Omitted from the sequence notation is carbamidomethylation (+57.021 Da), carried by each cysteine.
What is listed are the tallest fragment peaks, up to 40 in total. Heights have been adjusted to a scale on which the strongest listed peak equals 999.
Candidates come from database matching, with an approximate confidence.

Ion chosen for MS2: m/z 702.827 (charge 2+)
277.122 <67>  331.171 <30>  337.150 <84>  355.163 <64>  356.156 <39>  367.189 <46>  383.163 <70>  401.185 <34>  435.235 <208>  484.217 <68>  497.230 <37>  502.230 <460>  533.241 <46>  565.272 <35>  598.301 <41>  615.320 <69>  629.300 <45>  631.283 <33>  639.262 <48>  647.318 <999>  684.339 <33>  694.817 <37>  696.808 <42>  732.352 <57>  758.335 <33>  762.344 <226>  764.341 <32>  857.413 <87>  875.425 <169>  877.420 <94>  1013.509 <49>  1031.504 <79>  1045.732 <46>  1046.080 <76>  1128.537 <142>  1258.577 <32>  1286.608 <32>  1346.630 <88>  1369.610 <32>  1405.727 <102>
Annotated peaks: 435.24 = y3, 647.32 = y5, 762.34 = y6, 875.43 = y7, 1031.50 = y9, 1128.54 = y10, 629.30 = y11^2, 277.12 = b2, 758.34 = b7, 533.24 = y4-NH3, 857.41 = y7-H2O, 1013.51 = y9-H2O
Ranked matches:
1. FED(-h2o)GVLDPDYPR: 80%

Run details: The sample was taken from Homo sapiens. Leaflet tissue homogenised in T-PER with protease inhibitors, acetone precipitation, urea, DTT/iodoacetamide, trypsin digestion, C18 ZipTip desalting; nanoUHPLC C18 (Bruker Fifteen column), timsTOF Pro DDA-PASEF, positive mode. The peptides result from digestion with trypsin.